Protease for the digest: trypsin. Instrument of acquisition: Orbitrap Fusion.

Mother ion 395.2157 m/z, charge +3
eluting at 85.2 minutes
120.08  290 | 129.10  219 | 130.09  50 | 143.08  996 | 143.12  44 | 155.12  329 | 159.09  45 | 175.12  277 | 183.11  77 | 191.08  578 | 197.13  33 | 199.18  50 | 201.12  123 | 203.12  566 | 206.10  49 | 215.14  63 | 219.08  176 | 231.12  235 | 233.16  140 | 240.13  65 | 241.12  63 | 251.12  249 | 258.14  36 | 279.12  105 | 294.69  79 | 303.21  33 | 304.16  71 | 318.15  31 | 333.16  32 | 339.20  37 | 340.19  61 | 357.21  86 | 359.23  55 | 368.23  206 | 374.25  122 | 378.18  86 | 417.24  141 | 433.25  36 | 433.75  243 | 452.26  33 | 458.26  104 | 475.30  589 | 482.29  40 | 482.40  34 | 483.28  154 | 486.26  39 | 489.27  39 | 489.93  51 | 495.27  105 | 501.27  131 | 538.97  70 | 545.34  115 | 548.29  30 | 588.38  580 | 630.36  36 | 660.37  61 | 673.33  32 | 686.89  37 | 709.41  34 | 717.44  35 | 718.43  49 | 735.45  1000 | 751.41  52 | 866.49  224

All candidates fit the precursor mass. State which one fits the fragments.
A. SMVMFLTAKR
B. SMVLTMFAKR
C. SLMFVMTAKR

A.

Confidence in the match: firm
Fragment ions:
y1: 175.12
y2: 303.21
y3: 374.25
y4: 475.30
y5: 588.38
y5^2+: 294.69
y6: 735.45
y6^2+: 368.23
y7: 866.49
y7^2+: 433.75
y8^2+: 483.28
b2: 219.08
b3: 318.15
y6-18: 717.44
y6-17: 718.43
a2: 191.08
internal LT-18: 197.13
internal MV-28: 203.12
internal LT: 215.14
internal MV: 231.12
internal MF-28: 251.12
internal MF: 279.12
internal VMF: 378.18
imm(F): 120.08